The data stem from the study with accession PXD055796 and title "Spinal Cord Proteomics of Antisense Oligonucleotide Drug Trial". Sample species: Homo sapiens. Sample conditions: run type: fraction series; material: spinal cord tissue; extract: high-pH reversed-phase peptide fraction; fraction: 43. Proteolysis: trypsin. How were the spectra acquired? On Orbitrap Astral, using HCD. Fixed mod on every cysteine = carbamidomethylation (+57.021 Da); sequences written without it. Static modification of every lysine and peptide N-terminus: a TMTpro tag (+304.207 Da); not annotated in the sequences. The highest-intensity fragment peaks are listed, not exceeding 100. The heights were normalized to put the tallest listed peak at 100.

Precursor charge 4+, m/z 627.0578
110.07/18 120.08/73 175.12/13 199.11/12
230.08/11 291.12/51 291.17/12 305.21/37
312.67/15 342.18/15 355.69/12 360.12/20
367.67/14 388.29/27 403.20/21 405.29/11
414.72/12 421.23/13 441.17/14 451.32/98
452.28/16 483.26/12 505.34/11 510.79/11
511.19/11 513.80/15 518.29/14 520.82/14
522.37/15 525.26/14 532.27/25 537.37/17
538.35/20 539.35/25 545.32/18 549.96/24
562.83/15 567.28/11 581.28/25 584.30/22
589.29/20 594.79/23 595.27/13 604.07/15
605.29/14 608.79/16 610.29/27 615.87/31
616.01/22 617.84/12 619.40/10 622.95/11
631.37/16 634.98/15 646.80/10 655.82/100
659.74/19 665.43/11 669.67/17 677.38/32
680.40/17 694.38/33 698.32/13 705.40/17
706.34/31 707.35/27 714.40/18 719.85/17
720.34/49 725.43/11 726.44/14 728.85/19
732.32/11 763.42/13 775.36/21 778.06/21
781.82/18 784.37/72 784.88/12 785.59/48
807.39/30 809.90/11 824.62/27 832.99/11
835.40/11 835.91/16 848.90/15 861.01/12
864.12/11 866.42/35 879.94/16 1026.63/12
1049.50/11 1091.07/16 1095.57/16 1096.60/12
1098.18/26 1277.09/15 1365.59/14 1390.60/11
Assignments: 120.08 imm F; 305.21 whole tag; 451.32 y1; 452.28 b1; 483.26 b5(2+); 525.26 b6-NH3(2+); 589.29 y7-H2O(2+); 646.80 b8-H2O(2+); 677.38 y3; 694.38 b3; 720.34 b9(2+); 775.36 b10-H2O(2+); 784.37 b10(2+); 848.90 y11(2+)
Possible peptides:
1. FQNDRTEDEQFND[-18.0106]EK, uncertain
2. FQNDRTEDEQFNDE[-18.0106]K, outside chance
3. FQNDRT[-18.0106]EDEQFNDEK, outside chance
Protein match: Calcium-binding protein 39 (CAB39, Q9Y376)
Protein positions: 309-323
Precursor neutral mass: 2504.202 Da